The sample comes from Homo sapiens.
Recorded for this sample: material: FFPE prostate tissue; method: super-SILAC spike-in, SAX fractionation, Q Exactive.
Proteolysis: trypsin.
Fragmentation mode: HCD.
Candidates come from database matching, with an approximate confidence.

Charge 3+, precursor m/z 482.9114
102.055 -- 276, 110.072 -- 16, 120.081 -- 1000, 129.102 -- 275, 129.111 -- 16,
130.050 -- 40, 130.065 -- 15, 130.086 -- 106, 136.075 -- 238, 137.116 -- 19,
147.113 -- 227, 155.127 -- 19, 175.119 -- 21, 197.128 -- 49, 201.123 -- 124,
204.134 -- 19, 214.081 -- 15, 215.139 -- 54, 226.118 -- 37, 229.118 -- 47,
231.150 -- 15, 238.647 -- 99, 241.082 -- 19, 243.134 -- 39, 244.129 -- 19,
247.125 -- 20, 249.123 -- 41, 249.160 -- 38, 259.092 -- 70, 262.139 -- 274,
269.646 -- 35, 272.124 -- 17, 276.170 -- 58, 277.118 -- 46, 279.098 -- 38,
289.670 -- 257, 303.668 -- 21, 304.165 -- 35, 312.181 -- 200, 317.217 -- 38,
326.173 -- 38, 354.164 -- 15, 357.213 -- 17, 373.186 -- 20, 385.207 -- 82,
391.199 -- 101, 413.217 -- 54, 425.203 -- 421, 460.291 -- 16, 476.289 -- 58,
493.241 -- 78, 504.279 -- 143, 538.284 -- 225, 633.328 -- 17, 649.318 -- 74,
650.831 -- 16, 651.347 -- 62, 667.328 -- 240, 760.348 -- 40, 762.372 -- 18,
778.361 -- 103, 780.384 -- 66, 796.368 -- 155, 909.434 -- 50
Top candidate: FKDIFQ(+0.98)EIYDK
Confidence: almost certain
Mods: deamidation on Q6 | Formula: C69H99N13O21 | Theoretical neutral mass: 1445.7078 Da | Error: +3.1 ppm | Backbone bonds with an ion: 9 of 10 | Protein match: Isocitrate dehydrogenase [NADP] cytoplasmic (IDH1, O75874) | Residues: 223-233 | Stretches of unproven order: F1-K2
Labelled peaks:
y1+	147.113
y2+	262.139
y3+	425.203
y4+	538.284
y4++	269.646
y5+	667.328
y6+	796.368
b2+	276.170
b3+	391.199
b4+	504.279
b5+	651.347
b5++	326.173
b6+	780.384
b7+	909.434
y1-H2O+	129.102
y1-NH3+	130.086
y2-H2O+	244.129
y5-H2O+	649.318
y6-H2O+	778.361
b3-H2O+	373.186
b6-H2O+	762.372
internal DI-CO	201.123
internal EI-CO	215.139
internal DI	229.118
internal Q(+0.98)E-H2O	241.082
internal EI	243.134
internal FQ(+0.98)-CO	249.123
internal Q(+0.98)E	259.092
internal FQ(+0.98)	277.118
internal YD	279.098
internal KDI	357.213
immonium E	102.055
immonium F	120.081
immonium Y	136.075